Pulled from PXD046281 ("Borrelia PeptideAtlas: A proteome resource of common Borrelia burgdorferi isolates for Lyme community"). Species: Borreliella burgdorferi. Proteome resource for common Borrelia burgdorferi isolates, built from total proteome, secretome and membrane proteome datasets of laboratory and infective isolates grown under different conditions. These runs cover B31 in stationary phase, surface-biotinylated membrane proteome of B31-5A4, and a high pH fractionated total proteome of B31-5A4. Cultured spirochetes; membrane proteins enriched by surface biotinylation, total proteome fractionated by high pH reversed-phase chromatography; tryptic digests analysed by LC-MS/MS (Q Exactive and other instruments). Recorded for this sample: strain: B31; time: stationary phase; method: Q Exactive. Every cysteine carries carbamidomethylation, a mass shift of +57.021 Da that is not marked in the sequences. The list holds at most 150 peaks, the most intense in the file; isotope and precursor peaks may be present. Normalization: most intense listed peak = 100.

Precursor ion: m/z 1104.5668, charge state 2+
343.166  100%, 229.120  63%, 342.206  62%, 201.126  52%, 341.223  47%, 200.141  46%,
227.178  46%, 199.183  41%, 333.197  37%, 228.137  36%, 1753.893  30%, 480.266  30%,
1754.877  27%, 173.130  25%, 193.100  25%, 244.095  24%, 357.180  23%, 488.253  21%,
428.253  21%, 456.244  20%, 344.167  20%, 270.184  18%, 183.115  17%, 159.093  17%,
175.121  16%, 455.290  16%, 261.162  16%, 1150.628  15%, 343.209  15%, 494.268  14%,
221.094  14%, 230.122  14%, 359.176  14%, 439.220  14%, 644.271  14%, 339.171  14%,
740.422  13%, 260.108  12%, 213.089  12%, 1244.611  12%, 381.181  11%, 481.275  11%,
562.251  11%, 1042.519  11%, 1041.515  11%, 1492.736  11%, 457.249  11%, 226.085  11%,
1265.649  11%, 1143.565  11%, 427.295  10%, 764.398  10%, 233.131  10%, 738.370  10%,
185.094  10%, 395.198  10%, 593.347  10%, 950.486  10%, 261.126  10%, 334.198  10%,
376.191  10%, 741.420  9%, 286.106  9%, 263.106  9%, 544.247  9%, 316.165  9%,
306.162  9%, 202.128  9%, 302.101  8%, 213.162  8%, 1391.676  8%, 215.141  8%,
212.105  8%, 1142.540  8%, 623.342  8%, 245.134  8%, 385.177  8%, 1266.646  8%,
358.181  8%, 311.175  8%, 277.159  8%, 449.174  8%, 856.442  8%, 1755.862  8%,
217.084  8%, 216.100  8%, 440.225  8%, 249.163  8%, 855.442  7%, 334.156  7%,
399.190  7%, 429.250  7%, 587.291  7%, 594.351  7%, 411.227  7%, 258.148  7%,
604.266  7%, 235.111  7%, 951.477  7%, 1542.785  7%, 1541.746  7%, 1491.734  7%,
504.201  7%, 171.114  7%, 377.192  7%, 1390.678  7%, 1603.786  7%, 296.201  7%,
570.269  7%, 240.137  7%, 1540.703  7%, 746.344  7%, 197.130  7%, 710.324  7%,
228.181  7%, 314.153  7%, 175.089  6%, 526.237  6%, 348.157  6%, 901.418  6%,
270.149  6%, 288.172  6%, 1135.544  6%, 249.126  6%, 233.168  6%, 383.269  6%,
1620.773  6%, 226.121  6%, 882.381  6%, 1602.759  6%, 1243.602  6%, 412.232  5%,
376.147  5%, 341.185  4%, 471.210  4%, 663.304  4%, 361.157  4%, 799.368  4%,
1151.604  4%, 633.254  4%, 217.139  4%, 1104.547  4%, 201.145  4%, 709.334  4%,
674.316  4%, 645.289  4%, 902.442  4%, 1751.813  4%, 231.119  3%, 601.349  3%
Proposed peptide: LIN(+0.98)LPDYLDSLSVYLPTDR - high
Mods: deamidation on N3
Calculated mass: 2207.1362 Da
Explained intensity: 21%
Cleavages seen: 10 of 18
Measured neutral mass: 2207.119 Da
Annotation: y1 175.121 | a2 199.183 | b2 227.178 | b2 13C 228.181 | b3 342.206 | b3 13C 343.209 | a4 427.295 | b4 455.290 | y4 488.253 | y5 601.349 | y6 764.398 | y8 950.486 | y8 13C 951.477 | b9-NH3 1041.515 | b9-NH3 13C 1042.519 | y10 1150.628 | y11 1265.649 | y11 13C 1266.646 | y15 1753.893 | y15 13C 1754.877 | y15 13C2 1755.862